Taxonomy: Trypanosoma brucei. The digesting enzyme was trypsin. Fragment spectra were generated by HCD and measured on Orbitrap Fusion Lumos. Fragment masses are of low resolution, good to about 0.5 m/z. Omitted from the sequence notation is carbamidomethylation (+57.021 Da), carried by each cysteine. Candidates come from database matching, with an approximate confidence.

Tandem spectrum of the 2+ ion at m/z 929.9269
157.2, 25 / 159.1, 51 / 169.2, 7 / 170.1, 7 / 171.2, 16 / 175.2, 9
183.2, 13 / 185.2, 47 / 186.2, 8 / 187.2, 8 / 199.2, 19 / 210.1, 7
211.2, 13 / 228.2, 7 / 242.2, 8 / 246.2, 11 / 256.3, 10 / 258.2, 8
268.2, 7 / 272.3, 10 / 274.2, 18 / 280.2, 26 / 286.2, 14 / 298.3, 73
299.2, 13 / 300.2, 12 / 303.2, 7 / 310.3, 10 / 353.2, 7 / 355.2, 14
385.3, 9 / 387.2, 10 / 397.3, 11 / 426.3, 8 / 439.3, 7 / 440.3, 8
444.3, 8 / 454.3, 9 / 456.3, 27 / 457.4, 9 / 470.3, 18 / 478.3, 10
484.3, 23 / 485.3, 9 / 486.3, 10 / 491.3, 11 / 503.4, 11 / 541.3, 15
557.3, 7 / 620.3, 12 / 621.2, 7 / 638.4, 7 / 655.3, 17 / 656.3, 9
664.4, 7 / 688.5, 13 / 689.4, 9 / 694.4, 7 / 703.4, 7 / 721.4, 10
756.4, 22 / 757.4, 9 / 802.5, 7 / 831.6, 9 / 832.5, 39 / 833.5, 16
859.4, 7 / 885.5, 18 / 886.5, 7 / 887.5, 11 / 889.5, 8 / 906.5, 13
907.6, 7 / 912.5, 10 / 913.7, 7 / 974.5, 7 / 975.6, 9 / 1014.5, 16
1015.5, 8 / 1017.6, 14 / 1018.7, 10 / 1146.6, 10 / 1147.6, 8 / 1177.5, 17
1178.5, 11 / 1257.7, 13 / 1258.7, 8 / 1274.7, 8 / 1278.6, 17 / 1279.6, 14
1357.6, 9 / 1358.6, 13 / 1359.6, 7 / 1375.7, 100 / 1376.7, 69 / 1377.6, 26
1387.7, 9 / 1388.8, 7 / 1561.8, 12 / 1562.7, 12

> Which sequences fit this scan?
SPIWPTYEETNACYK
Probability correct: 99%

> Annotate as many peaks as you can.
[(157.2, "a2+"), (159.1, "immonium W"), (185.2, "b2+"), (280.2, "b3-H2O+"), (298.3, "b3+"), (310.3, "y2+"), (456.3, "a4+"), (470.3, "y3+"), (484.3, "b4+"), (485.3, "b4+ iso1"), (541.3, "y4+"), (638.4, "y5-NH3+"), (655.3, "y5+"), (656.3, "y5+ iso1"), (664.4, "b6-H2O+"), (688.5, "y11++"), (756.4, "y6+"), (757.4, "y6+ iso1"), (885.5, "y7+"), (974.5, "b8+"), (1014.5, "y8+"), (1015.5, "y8+ iso1"), (1177.5, "y9+"), (1178.5, "y9+ iso1"), (1278.6, "y10+"), (1279.6, "y10+ iso1"), (1357.6, "y11-H2O+"), (1358.6, "y11-NH3+"), (1359.6, "y11-NH3+ iso1"), (1375.7, "y11+"), (1376.7, "y11+ iso1"), (1561.8, "y12+"), (1562.7, "y12+ iso1")]

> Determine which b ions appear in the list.
b2, b3, b4 and b8.

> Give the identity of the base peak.
Ion: y11+. m/z: 1375.7. Corresponds to the last 11 residues (PTYEETNACYK), charge 1+.

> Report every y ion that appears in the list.
y2, y3, y4, y5, y6, y7, y8, y9, y10, y11 and y12.